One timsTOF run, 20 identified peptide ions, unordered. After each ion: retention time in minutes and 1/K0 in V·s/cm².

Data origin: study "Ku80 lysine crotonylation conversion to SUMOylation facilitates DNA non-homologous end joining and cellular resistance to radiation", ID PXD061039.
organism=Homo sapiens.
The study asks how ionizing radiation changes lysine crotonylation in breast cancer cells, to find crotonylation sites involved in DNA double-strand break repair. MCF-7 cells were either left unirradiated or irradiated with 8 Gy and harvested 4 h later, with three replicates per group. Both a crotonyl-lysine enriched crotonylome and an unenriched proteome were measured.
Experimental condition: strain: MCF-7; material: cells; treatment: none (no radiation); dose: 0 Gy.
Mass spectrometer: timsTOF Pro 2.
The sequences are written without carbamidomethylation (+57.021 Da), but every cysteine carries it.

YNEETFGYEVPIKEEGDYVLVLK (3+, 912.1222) RT 68.4 min; 1/K0 = 1.050
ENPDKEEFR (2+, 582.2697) RT 4.4 min; 1/K0 = 0.902
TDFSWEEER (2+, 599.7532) RT 25.4 min; 1/K0 = 0.917
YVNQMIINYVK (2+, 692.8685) RT 45.1 min; 1/K0 = 1.016
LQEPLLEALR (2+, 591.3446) RT 52.2 min; 1/K0 = 0.918
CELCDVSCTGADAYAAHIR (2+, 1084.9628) RT 32.5 min; 1/K0 = 1.211
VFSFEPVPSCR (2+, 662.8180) RT 40.2 min; 1/K0 = 0.953
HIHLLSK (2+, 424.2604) RT 2.1 min; 1/K0 = 0.813
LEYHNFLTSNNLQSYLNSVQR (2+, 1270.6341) RT 63.6 min; 1/K0 = 1.327
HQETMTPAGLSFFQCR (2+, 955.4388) RT 46.6 min; 1/K0 = 1.140
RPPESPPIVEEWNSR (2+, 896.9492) RT 31.0 min; 1/K0 = 1.097
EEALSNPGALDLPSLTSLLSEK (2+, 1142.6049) RT 82.5 min; 1/K0 = 1.274
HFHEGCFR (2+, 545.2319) RT 0.2 min; 1/K0 = 0.855
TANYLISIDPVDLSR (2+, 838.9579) RT 67.6 min; 1/K0 = 1.087
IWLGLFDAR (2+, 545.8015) RT 68.9 min; 1/K0 = 0.890
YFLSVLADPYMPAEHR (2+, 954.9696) RT 64.5 min; 1/K0 = 1.221
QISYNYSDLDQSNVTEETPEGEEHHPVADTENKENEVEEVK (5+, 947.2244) RT 34.1 min; 1/K0 = 1.094
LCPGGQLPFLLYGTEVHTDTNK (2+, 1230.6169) RT 63.7 min; 1/K0 = 1.328
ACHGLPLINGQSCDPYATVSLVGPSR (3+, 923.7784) RT 57.2 min; 1/K0 = 1.006
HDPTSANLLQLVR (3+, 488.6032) RT 43.3 min; 1/K0 = 0.811